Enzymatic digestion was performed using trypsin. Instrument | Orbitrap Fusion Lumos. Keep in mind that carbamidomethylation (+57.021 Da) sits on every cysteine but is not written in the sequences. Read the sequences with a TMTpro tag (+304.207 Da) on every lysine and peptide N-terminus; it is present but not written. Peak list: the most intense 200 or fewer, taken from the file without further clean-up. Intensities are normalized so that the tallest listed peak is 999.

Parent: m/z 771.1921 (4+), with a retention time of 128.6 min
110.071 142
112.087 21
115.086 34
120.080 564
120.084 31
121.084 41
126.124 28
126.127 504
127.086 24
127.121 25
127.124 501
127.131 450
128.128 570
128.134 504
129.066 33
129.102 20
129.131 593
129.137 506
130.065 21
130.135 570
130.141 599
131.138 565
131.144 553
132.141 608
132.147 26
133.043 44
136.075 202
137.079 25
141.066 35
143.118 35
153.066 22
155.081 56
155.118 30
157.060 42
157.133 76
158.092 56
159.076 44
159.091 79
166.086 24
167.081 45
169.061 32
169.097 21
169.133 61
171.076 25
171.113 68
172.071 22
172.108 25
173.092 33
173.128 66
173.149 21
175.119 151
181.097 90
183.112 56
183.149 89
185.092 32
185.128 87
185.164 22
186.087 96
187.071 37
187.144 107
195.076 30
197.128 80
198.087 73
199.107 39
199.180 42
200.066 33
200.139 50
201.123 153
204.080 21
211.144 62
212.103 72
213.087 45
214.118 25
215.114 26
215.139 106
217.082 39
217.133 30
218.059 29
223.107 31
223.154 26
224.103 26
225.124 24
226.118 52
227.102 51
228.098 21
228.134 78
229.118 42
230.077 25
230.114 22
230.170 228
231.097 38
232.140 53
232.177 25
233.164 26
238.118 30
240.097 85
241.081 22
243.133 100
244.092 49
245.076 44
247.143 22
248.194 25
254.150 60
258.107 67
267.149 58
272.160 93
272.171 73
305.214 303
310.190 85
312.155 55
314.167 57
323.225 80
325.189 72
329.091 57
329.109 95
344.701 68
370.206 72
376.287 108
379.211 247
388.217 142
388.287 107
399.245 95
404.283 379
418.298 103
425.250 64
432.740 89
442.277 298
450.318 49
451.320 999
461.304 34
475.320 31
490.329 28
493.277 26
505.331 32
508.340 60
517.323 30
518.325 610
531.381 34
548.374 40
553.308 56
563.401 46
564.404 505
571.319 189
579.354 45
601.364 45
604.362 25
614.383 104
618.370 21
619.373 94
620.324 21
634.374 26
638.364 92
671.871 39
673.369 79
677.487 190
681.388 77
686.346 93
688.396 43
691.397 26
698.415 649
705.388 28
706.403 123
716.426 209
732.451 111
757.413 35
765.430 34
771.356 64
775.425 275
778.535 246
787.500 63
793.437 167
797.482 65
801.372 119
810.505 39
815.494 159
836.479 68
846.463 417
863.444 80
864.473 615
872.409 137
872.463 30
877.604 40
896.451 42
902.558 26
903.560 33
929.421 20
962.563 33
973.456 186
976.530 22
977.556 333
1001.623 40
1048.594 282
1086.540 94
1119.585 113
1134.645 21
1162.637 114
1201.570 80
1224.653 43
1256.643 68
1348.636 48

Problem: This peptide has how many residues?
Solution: The peptide is 24 residues long.

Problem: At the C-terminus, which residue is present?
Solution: Lysine [K].

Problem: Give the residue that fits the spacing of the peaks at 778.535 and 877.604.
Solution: Measured gap 99.069 versus residue mass 99.068: a match to valine (V).

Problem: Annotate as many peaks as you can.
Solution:
y1	451.320
b6	864.473
b2	518.325
tag reporter	132.141
tag reporter	130.141
tag reporter	129.131
tag reporter	130.135
tag reporter	128.128
tag reporter	131.138
tag reporter	131.144
tag reporter	129.137
y2	564.404
tag reporter	128.134
tag reporter	126.127
tag reporter	127.124
tag reporter	127.131
b6-H2O	846.463
b1	404.283
b7	977.556
cleaved tag	305.214
b8	1048.594
b5-H2O	775.425
y4	778.535
y3	677.487
b5	793.437
b4	706.403
b9	1162.637
a1	376.287
b3	619.373
SAL internal	272.160
ALAN internal	370.206
a6	836.479
SAL-H2O internal	254.150
b3-H2O	601.364
immonium C(cam)	133.043
b4-H2O	688.396
y5	877.604
tag reporter	126.124
a2	490.329
tag reporter	132.147
tag reporter	127.121
a9	1134.645

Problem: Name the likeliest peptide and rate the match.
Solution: VNTSSALANISLALEQGCAVTLLK
Match probability: 99%

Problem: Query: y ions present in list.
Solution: y1, y2, y3, y4 and y5.

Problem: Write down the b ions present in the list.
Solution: b1, b2, b3, b4, b5, b6, b7, b8 and b9.

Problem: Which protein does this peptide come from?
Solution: Ras GTPase-activating-like protein IQGAP1 (Iqgap1, Q9JKF1), residues 303 to 326; the same sequence is also encoded elsewhere (other genes: 1).